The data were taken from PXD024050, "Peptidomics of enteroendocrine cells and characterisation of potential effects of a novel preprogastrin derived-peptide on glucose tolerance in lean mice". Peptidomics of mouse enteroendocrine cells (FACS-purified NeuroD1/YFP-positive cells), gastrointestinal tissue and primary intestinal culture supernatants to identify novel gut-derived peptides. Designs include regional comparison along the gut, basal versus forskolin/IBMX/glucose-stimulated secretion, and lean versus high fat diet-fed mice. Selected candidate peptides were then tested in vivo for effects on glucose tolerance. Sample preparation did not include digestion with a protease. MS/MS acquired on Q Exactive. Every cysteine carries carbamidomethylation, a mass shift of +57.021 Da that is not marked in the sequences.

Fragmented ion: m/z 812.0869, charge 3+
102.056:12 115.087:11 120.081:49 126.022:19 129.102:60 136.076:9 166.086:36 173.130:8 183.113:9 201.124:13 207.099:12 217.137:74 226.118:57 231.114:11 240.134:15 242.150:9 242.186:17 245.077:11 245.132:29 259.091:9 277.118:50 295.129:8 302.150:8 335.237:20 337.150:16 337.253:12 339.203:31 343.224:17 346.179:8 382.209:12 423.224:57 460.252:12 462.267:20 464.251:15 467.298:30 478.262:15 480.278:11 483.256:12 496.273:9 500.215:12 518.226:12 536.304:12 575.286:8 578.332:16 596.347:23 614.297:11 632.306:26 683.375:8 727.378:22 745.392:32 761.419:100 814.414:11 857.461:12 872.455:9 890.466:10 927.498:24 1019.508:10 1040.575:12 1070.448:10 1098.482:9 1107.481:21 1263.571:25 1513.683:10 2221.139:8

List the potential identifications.
MITSAAGIISLLDEEEPQLKEF [99%]

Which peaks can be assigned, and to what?
Imm-E (102.056); Imm-F (120.081); y1 (166.086); internal IS-28 (173.130); internal IS-18 (183.113); internal IS (201.124); a2 (217.137); internal PQ (226.118); internal QL (242.150); internal LK (242.186); internal DE (245.077); b2 (245.132); internal EE (259.091); y2-18 (277.118); y2 (295.129); internal PQL (339.203); b3 (346.179); y3 (423.224); internal PQLK (467.298); y4 (536.304); b6 (575.286); b7-18 (614.297); b7 (632.306); b8-18 (727.378); b8 (745.392); y6 (761.419); y7-18 (872.455); y7 (890.466); b10-18 (927.498); y8 (1019.508); b11-18 (1040.575); y10 (1263.571)

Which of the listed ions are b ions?
b2, b3, b6, b7 and b8.

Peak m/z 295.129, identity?
The peak at m/z 295.129 is assigned to y2, which represents the last 2 residues (EF), charge 1+.